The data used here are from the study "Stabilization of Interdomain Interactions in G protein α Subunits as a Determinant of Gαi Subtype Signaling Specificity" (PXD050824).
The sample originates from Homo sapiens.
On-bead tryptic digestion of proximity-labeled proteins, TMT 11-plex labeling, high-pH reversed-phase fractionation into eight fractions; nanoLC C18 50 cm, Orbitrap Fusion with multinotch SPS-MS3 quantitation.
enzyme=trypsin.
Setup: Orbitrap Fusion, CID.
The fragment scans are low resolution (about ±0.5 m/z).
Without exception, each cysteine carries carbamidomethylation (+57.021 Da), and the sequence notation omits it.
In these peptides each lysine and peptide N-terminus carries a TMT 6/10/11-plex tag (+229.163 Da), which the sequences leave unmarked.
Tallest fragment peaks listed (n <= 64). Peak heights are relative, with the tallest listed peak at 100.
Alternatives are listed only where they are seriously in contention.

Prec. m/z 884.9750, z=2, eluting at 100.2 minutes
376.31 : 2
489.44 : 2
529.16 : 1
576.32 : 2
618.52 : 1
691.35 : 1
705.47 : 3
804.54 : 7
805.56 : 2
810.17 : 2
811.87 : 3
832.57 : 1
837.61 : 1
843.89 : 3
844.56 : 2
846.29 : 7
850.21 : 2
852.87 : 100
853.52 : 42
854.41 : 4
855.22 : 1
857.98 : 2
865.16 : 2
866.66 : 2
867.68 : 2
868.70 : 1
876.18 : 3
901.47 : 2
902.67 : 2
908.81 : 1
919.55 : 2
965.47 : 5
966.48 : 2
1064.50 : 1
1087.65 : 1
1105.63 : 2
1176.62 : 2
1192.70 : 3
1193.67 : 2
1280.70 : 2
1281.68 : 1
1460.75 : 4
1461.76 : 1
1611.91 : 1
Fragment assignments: {"376.31": "y1", "705.47": "y4", "804.54": "y5", "919.55": "y6", "1105.63": "y8", "965.47": "b7", "1064.50": "b8", "901.47": "y6-18", "876.18": "prec-18^2", "805.56": "y5+i", "902.67": "y6-18+i", "966.48": "b7+i"}
Suggested sequence: SM(ox)EASVDVSELK (confidence 90%)
Modified residues: oxidation on M2; Calculated mass: 1767.9330 Da; Error: +1.4 ppm; Matched intensity: 15%; Backbone bonds with an ion: 5 of 11; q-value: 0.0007; Protein: Protein AHNAK2 (AHNAK2, Q8IVF2)